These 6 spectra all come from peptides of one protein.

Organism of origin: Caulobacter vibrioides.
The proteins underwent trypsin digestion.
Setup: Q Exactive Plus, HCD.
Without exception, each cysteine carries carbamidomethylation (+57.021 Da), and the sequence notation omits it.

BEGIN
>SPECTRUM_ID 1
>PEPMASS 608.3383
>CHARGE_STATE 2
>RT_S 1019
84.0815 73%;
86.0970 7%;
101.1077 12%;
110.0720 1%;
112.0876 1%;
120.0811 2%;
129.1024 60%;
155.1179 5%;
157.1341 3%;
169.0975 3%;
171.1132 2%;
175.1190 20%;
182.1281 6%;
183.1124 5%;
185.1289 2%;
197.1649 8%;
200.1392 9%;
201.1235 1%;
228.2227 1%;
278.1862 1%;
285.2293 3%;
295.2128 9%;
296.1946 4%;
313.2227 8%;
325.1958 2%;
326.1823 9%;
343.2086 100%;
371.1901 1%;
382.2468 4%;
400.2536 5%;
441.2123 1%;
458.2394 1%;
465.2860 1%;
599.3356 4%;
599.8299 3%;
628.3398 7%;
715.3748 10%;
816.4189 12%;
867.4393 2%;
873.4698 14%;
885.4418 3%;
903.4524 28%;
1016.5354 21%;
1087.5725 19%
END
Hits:
- KALSTSGLDPAR: 0.99
Fragment assignments: {"y1": 175.1190, "y3": 343.2086, "y4": 458.2394, "y6": 628.3398, "y7": 715.3748, "y8": 816.4189, "y9": 903.4524, "y10": 1016.5354, "y11": 1087.5725, "b2": 200.1392, "b3": 313.2227, "b4": 400.2536, "b9": 873.4698, "y3-H2O": 325.1958, "y3-NH3": 326.1823, "y4-NH3": 441.2123, "y9-H2O": 885.4418, "b2-H2O": 182.1281, "b2-NH3": 183.1124, "b3-H2O": 295.2128, "b3-NH3": 296.1946, "b4-H2O": 382.2468, "a1": 101.1077, "a3": 285.2293, "parent-H2O++": 599.3356, "parent-NH3++": 599.8299, "int. AL-CO": 157.1341, "int. PA": 169.0975, "int. GL": 171.1132, "int. AL": 185.1289, "int. LS": 201.1235, "imm(K-NH3)": 84.0815, "imm(L/I)": 86.0970, "imm(R-NH3)": 112.0876}

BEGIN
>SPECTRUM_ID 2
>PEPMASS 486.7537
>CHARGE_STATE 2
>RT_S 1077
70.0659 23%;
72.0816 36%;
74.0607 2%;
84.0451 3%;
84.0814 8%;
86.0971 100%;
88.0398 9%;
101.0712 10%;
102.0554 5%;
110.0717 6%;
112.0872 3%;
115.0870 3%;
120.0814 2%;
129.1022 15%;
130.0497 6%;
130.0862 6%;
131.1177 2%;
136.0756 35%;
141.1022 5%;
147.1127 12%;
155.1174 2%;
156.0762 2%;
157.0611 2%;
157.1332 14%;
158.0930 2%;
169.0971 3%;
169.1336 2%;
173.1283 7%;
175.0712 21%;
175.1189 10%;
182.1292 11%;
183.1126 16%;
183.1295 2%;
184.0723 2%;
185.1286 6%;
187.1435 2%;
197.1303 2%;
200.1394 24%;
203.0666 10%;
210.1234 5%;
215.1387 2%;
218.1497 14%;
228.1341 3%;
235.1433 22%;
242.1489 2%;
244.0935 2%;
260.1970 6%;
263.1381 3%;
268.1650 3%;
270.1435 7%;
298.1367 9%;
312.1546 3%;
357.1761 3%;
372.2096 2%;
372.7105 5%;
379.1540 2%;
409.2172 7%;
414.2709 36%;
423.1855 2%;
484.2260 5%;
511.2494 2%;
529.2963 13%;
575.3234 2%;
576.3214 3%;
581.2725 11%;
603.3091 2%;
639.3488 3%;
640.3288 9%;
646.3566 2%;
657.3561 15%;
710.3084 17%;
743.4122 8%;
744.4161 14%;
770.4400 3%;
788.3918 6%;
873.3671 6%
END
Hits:
- DSLQDPVAK: 0.99
Fragment assignments: {"y1": 147.1127, "y2": 218.1497, "y4": 414.2709, "y5": 529.2963, "y6": 657.3561, "y7": 770.4400, "b2": 203.0666, "y1-H2O": 129.1022, "y1-NH3": 130.0862, "y2-H2O": 200.1394, "y6-H2O": 639.3488, "y6-NH3": 640.3288, "b3-H2O": 298.1367, "a1": 88.0398, "a2": 175.0712, "int. PV-CO": 169.1336, "int. PV": 197.1303, "int. LQ": 242.1489, "int. QD": 244.0935, "int. PVA": 268.1650, "int. DPV": 312.1546, "int. LQD": 357.1761, "imm(P)": 70.0659, "imm(V)": 72.0816, "imm(Q-NH3)": 84.0451, "imm(K-NH3)": 84.0814, "imm(L/I)": 86.0971, "imm(Q)": 101.0712}

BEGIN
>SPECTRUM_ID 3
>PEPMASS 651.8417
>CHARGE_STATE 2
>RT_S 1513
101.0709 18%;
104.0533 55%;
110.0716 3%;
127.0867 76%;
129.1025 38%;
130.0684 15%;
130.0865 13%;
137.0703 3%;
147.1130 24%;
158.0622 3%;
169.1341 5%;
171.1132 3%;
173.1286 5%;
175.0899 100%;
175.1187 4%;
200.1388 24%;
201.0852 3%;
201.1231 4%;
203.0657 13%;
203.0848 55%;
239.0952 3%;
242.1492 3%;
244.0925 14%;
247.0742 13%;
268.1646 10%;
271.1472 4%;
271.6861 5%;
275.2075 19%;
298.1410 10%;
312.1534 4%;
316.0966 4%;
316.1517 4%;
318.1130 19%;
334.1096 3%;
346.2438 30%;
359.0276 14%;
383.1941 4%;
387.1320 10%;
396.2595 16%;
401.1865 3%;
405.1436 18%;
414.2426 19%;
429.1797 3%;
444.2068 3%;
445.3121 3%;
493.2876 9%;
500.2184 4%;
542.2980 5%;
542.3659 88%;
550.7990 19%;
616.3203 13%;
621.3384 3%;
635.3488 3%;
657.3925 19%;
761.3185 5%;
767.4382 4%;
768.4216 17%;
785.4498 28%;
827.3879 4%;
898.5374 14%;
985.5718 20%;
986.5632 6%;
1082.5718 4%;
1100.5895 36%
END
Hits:
- AMDSLQDPVAKK: 0.99
Fragment assignments: {"y1": 147.1130, "y2": 275.2075, "y3": 346.2438, "y4": 445.3121, "y5": 542.3659, "y6": 657.3925, "y7": 785.4498, "y8": 898.5374, "y9": 985.5718, "y9++": 493.2876, "y10": 1100.5895, "y10++": 550.7990, "y11++": 616.3203, "b2": 203.0848, "b3": 318.1130, "b4": 405.1436, "b7": 761.3185, "y1-H2O": 129.1025, "y1-NH3": 130.0865, "y7-H2O": 767.4382, "y7-NH3": 768.4216, "y10-H2O": 1082.5718, "b4-H2O": 387.1320, "b5-H2O": 500.2184, "a2": 175.0899, "int. VA": 171.1132, "int. SL-CO": 173.1286, "int. AK": 200.1388, "int. SL": 201.1231, "int. DS": 203.0657, "int. LQ": 242.1492, "int. QD": 244.0925, "int. MD": 247.0742, "int. PVA": 268.1646, "int. DSL-H2O": 298.1410, "int. DPV": 312.1534, "int. DSL": 316.1517, "int. DPVA": 383.1941, "int. PVAK": 396.2595, "int. DSLQ": 444.2068, "imm(Q)": 101.0709, "imm(M)": 104.0533}

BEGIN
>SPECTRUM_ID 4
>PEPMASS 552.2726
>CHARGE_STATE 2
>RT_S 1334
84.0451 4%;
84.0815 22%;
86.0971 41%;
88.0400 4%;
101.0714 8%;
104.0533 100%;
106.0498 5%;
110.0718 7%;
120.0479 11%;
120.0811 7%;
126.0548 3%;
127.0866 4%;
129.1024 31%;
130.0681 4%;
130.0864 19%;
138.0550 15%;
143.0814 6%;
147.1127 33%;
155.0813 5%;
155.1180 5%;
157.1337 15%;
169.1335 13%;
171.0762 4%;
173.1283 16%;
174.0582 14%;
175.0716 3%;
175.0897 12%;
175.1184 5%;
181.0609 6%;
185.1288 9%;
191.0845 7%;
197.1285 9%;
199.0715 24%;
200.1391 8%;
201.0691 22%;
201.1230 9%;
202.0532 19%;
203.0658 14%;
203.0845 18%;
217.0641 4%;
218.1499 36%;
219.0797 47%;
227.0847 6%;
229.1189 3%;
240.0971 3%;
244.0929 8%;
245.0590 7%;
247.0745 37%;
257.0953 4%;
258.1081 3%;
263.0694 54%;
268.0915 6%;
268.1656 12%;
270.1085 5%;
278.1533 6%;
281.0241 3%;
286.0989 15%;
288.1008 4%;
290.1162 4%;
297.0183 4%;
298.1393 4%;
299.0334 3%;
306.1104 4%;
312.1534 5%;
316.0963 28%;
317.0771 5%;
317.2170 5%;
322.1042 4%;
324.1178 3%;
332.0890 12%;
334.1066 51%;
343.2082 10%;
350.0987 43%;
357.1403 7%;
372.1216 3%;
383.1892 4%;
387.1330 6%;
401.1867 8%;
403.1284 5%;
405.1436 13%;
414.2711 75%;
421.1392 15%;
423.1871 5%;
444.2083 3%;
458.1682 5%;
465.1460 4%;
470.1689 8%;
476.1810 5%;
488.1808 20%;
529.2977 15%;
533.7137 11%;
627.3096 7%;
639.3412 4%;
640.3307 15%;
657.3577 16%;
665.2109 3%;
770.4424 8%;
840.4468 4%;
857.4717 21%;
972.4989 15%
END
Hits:
- MDSLQDPVAK: 0.99
Fragment assignments: {"y1": 147.1127, "y2": 218.1499, "y3": 317.2170, "y4": 414.2711, "y5": 529.2977, "y6": 657.3577, "y7": 770.4424, "y8": 857.4717, "y9": 972.4989, "b2": 247.0745, "b3": 334.1066, "y1-H2O": 129.1024, "y1-NH3": 130.0864, "y2-H2O": 200.1391, "y2-NH3": 201.1230, "y6-H2O": 639.3412, "y6-NH3": 640.3307, "y8-NH3": 840.4468, "b3-H2O": 316.0963, "a2": 219.0797, "a3": 306.1104, "int. PV-CO": 169.1335, "int. DS-CO": 175.0716, "int. PV": 197.1285, "int. DS": 203.0658, "int. QD": 244.0929, "int. PVA": 268.1656, "int. DPV": 312.1534, "int. DPVA": 383.1892, "int. DSLQ": 444.2083, "imm(Q-NH3)": 84.0451, "imm(K-NH3)": 84.0815, "imm(L/I)": 86.0971, "imm(D)": 88.0400, "imm(Q)": 101.0714, "imm(M)": 104.0533}

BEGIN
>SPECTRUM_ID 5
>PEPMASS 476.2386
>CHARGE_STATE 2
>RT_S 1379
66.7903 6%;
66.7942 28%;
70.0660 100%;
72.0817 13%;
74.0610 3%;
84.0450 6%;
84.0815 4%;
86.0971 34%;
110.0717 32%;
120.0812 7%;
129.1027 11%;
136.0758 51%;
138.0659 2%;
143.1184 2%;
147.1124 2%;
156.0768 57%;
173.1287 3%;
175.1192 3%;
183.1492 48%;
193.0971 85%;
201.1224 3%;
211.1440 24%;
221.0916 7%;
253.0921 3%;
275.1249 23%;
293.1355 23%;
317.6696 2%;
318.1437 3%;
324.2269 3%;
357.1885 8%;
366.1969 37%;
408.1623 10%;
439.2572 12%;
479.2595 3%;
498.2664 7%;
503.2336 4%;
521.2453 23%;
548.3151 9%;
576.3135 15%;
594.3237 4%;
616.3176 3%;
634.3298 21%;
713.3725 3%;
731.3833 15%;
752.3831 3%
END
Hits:
- GYPLLDHH: 0.99
Fragment assignments: {"y1": 156.0768, "y2": 293.1355, "y3": 408.1623, "y4": 521.2453, "y5": 634.3298, "y5++": 317.6696, "y6": 731.3833, "y6++": 366.1969, "b2": 221.0916, "b3": 318.1437, "y1-H2O": 138.0659, "y2-H2O": 275.1249, "y4-H2O": 503.2336, "y5-H2O": 616.3176, "y6-H2O": 713.3725, "y6-H2O++": 357.1885, "a2": 193.0971, "int. PL-CO": 183.1492, "int. PL": 211.1440, "int. DH": 253.0921, "int. PLL": 324.2269, "int. PLLD": 439.2572, "int. LLDH": 479.2595, "int. PLLDH": 576.3135, "imm(P)": 70.0660, "imm(L/I)": 86.0971, "imm(H)": 110.0717, "imm(Y)": 136.0758}

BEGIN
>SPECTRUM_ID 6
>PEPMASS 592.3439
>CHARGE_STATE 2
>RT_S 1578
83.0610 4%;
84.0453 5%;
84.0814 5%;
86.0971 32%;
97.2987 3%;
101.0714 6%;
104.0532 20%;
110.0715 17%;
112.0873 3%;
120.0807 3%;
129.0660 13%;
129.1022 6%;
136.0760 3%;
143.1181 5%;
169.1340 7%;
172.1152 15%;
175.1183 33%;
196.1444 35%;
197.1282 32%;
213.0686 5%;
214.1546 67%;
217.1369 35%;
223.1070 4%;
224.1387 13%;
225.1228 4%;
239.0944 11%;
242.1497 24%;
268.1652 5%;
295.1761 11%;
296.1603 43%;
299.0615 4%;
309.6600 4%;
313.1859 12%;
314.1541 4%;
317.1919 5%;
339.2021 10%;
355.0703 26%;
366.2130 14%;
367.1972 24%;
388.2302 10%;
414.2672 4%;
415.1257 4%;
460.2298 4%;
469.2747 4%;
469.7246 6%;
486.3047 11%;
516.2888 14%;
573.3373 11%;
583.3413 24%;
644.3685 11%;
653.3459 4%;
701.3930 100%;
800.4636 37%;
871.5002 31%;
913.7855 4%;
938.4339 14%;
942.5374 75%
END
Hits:
- QIAAVGASPITR: 0.99
Fragment assignments: {"y1": 175.1183, "y4": 486.3047, "y5": 573.3373, "y6": 644.3685, "y7": 701.3930, "y8": 800.4636, "y9": 871.5002, "y10": 942.5374, "b2": 242.1497, "b3": 313.1859, "y4-NH3": 469.2747, "b2-H2O": 224.1387, "b2-NH3": 225.1228, "b3-H2O": 295.1761, "b3-NH3": 296.1603, "b4-H2O": 366.2130, "b4-NH3": 367.1972, "a1": 101.0714, "a2": 214.1546, "parent-H2O++": 583.3413, "int. GA": 129.0660, "imm(Q-NH3)": 84.0453, "imm(L/I)": 86.0971, "imm(R-NH3)": 112.0873}

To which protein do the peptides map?
Soluble lytic murein transglycosylase SdpA (sdpA, A0A0H3C7P1).

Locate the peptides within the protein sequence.
AMDSLQDPVAKK (77-88), MDSLQDPVAK (78-87), DSLQDPVAK (79-87), KALSTSGLDPAR (129-140), QIAAVGASPITR (365-376), GYPLLDHH (512-519).

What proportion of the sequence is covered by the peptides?
Of the 699 residues in the protein, the peptides cover 44, or 6%.